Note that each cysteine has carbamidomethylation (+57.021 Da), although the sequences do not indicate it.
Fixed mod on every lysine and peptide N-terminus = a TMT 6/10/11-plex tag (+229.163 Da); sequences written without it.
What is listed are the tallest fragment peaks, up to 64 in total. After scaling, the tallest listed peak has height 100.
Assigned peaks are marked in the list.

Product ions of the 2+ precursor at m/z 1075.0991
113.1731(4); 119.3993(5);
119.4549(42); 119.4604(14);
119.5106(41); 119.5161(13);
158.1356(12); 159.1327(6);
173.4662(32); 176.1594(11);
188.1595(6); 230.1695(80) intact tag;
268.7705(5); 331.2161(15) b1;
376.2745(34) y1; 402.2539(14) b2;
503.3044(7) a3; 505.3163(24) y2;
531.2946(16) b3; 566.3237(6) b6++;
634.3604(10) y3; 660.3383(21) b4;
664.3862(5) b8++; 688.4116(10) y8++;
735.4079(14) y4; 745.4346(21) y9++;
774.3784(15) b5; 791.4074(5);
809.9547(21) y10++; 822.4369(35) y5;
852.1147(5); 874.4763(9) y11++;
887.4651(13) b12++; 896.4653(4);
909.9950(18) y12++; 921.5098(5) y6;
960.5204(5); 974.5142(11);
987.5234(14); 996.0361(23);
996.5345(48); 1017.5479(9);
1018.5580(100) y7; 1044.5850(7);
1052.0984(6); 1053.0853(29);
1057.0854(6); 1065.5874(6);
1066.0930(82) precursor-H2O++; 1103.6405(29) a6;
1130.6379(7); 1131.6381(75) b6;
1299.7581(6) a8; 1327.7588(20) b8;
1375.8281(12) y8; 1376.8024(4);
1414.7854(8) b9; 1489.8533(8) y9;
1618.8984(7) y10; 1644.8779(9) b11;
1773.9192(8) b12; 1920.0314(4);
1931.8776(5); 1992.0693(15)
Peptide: TAEENKPVSTEEK
Certainty: 99%
Bond coverage: 12 of 12; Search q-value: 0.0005; Order not shown by the fragments: none

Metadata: Sample source (organism): Thermochaetoides thermophila. Conditions of this sample: strain: CGMCC 3.17990; material: mycelium; medium: CCM medium; time: 3 days growth; temperature: 30, 50 and 55 °C mixed in one TMT set; fraction: 5. Proteolytic enzyme: trypsin. Spectra from Q Exactive Plus, fragmentation method HCD.